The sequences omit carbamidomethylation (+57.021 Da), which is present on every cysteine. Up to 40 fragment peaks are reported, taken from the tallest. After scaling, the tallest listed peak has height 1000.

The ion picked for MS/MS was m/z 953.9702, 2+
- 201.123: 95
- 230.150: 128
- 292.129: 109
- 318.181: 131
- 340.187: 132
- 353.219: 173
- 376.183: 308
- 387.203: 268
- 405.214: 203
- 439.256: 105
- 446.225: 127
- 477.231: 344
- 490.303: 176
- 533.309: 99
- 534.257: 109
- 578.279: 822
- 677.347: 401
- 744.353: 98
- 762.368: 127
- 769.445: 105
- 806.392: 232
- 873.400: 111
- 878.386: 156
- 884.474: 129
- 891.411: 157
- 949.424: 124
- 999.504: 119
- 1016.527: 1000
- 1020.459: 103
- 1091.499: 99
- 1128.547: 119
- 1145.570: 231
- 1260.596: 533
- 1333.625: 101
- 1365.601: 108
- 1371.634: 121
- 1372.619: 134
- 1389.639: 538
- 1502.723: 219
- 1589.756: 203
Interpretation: LGFSLEDEPLEVTTKDN, confident
PTMs: none
Chemical formula: C83H131N19O32
Monoisotopic mass: 1905.9208 Da
Explained intensity: 83%
Bonds covered: 11 of 16
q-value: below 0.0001
Source protein: Erlin (Erlin2, G3H1G8)
Species: Cricetulus griseus
Precursor neutral mass: 1905.926 Da
Residues whose order the peaks leave open: L1-F3, P9-L10, K15-N17
Fragment annotation:
- int(SL), 201.123
- int(TK), 230.150
- int(GFS), 292.129
- b3, 318.181
- int(EPL), 340.187
- y3, 376.183
- b4-H2O, 387.203
- b4, 405.214
- int(PLEV), 439.256
- int(TTKD), 446.225
- y4, 477.231
- y5, 578.279
- y6, 677.347
- b7-H2O, 744.353
- b7, 762.368
- y7, 806.392
- b8-H2O, 873.400
- b8, 891.411
- y9-NH3, 999.504
- y9, 1016.527
- y10-NH3, 1128.547
- y10, 1145.570
- y11, 1260.596
- y12-H2O, 1371.634
- y12-NH3, 1372.619
- y12, 1389.639
- y13, 1502.723
- y14, 1589.756

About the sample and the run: The sample material stems from Cricetulus griseus. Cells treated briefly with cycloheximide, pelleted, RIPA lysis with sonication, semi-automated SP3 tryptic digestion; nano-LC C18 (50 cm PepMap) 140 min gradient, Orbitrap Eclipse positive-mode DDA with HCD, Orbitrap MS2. Conditions of this sample: strain: CHO-K1GS (non-antibody producing); material: cell pellet; medium: CD FortiCHO with 4 mM L-glutamine; treatment: cycloheximide before harvest; dose: 100 µg/ml for 5 min; time: 96 h (exponential phase). Digestion of the proteins employed trypsin. Spectra from Orbitrap Eclipse, fragmentation method HCD.